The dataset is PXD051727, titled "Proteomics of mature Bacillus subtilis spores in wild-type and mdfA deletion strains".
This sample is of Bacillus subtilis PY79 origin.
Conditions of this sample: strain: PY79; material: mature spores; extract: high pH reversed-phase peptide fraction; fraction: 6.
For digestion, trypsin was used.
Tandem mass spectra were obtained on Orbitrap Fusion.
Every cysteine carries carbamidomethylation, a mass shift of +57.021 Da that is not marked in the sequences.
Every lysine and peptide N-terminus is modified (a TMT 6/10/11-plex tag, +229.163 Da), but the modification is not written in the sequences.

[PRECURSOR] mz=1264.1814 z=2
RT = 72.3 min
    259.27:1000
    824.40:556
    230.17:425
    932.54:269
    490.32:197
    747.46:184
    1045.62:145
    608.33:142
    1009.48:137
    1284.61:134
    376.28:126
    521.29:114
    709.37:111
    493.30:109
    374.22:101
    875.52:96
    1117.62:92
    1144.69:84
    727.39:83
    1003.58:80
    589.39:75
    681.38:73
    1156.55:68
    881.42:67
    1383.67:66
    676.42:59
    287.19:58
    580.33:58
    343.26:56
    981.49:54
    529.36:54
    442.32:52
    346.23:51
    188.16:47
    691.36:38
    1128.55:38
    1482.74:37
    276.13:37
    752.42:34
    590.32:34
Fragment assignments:
  824.40 b6
  230.17 cleaved tag
  932.54 y7
  490.32 y2
  747.46 y5
  1045.62 y8
  608.33 b4
  1009.48 b8
  1284.61 b10
  376.28 y1
  521.29 b3
  709.37 b5
  493.30 a3
  374.22 b2
  875.52 y6
  1144.69 y9
  589.39 y3
  681.38 a5
  1156.55 b9
  881.42 b7
  1383.67 b11
  287.19 b1
  580.33 a4
  981.49 a8
  346.23 a2
  691.36 b5-H2O
  1128.55 a9
  1482.74 b12
  276.13 int(QF)
  590.32 b4-H2O
Match: GSFSTN[+0.9840]GQFQVVIGQGTVNK (99%)
Formula: C106[13C]8H181N27[15N]2O35 | Matched intensity: 70% | Bond coverage: 18 of 19 | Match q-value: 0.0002 | Species: Bacillus subtilis | Neutral mass: 2526.348 Da | Stretches of unproven order: G16-T17